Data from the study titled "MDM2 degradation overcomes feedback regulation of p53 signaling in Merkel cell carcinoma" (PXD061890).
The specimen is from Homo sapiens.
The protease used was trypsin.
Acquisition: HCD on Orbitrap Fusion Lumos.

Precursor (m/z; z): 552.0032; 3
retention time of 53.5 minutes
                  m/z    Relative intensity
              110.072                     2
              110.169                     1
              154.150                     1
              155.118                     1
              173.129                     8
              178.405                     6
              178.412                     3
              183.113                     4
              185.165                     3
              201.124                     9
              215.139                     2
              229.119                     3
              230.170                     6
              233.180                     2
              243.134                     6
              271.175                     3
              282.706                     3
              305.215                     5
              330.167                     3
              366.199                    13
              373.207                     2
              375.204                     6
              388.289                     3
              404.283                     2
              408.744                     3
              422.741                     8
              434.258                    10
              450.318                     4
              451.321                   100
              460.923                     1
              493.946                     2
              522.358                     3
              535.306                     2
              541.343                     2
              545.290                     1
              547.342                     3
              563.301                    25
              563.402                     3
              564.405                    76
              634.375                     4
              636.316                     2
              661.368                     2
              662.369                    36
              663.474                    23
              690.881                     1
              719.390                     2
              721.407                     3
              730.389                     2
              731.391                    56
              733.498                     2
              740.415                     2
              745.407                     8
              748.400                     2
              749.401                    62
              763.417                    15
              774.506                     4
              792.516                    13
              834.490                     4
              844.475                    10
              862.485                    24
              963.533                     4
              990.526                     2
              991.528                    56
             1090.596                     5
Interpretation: [TMTpro]-EEVSIEVLK[TMTpro] (prob. 99%)
PTMs: a TMTpro tag on the N-terminus and a TMTpro tag on K9; Elemental formula: C62[13C]14H130N12[15N]4O23; Calculated mass: 1652.9846 Da; Matched intensity: 82%; Species: Homo sapiens; Measured neutral mass: 1652.988 Da
Fragment ions: 173.129 = internal SI-CO | 183.113 = internal SI-H2O | 201.124 = internal SI | 215.139 = internal IE-CO | 229.119 = internal EV | 243.134 = internal IE | 282.706 = y2++ | 305.215 = whole tag | 330.167 = internal SIE | 434.258 = b1 | 451.321 = y1 | 535.306 = a2 | 545.290 = b2-H2O | 563.301 = b2 | 564.405 = y2 | 634.375 = a3 | 662.369 = b3 | 663.474 = y3 | 721.407 = a4 | 731.391 = b4-H2O | 749.401 = b4 | 774.506 = y4-H2O | 792.516 = y4 | 834.490 = a5 | 844.475 = b5-H2O | 862.485 = b5 | 963.533 = a6 | 991.528 = b6 | 1090.596 = b7